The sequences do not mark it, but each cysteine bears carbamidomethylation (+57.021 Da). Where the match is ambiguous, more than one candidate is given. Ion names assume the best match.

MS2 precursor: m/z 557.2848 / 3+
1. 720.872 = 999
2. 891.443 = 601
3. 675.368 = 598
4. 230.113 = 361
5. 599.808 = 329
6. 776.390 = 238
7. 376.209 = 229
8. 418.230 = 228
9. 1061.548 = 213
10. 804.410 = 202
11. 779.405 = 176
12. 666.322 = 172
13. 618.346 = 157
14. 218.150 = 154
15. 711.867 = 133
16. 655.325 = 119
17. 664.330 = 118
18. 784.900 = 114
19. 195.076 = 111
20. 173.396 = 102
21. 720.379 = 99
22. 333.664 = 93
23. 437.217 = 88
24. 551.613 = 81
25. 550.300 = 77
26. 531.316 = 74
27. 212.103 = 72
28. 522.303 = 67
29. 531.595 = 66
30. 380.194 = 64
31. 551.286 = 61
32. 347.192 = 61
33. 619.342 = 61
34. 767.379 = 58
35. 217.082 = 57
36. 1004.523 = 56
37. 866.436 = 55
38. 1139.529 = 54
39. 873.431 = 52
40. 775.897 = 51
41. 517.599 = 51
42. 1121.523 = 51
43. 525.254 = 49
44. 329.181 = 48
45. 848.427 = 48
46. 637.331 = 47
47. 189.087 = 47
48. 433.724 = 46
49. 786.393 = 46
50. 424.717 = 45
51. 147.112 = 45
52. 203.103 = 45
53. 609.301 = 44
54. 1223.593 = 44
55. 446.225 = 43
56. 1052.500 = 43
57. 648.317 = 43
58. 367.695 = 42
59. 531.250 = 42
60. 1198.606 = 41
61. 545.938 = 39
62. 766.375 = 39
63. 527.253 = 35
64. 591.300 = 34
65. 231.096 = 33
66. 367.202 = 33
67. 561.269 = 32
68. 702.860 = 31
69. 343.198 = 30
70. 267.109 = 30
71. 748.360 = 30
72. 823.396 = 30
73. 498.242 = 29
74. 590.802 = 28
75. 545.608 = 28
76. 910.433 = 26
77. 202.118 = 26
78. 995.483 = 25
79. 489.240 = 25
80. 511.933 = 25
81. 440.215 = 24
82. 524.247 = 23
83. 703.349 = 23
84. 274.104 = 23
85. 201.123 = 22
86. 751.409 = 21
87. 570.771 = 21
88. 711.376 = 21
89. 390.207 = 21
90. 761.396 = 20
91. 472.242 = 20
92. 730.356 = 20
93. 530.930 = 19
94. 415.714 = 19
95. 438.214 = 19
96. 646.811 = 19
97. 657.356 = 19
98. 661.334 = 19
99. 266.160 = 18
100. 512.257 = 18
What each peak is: {"y1": 147.11, "y2": 218.15, "y3": 347.19, "y4": 418.23, "y5": 531.32, "y5++": 266.16, "y6": 618.35, "y7": 675.37, "y8": 804.41, "y9": 891.44, "y9++": 446.23, "y10": 1004.52, "y11": 1061.55, "y12": 1198.61, "y12++": 599.81, "y13++": 664.33, "y14++": 720.87, "y15++": 784.90, "b2": 230.11, "b3": 343.20, "b4": 472.24, "b5": 609.30, "b6": 666.32, "b6++": 333.66, "b7": 779.41, "b7++": 390.21, "b8": 866.44, "b8++": 433.72, "b9": 995.48, "b9++": 498.24, "b10": 1052.50, "b11": 1139.53, "y2-NH3": 201.12, "y7-H2O": 657.36, "y7-H2O++": 329.18, "y8-H2O": 786.39, "y9-H2O": 873.43, "y9-H2O++": 437.22, "y12-H2O++": 590.80, "y13-H2O++": 655.33, "y14-H2O++": 711.87, "y15-H2O++": 775.90, "y15-NH3++": 776.39, "b2-H2O": 212.10, "b6-H2O": 648.32, "b7-H2O": 761.40, "b8-H2O": 848.43, "b8-H2O++": 424.72, "b9-H2O++": 489.24, "b11-H2O": 1121.52, "b11-H2O++": 561.27, "a2": 202.12, "a7": 751.41, "p-H2O+++": 551.29, "p-NH3+++": 551.61, "int(SE-CO)": 189.09, "int(SE)": 217.08, "int(Q[Deamidated]H)": 267.11, "int(SEG)": 274.10, "int(IQ[Deamidated]H)": 380.19, "y12-H2O++ isotope": 591.30}
Best match: TQIQ[Deamidated]HGISEGSLAQ[Deamidated]AK (prob. 99%)
Chemical formula: C70H116N20O27; Matched intensity: 79%; Cleavages seen: 15 of 15; Observed mass: 1668.833 Da; Order not shown by the fragments: none

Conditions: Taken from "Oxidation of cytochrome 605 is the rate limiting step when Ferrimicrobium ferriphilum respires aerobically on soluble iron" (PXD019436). organism=Ferrimicrobium acidiphilum DSM 19497. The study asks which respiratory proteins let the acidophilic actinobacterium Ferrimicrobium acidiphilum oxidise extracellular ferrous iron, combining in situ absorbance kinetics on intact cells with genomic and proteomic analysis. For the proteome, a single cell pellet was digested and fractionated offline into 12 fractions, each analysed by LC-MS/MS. Sample conditions: run type: fraction series; strain: DSM 19497; material: cells; fraction: basic reverse phase fraction 04. Digestion protease: trypsin. Instrument: Orbitrap Fusion; fragmentation: HCD.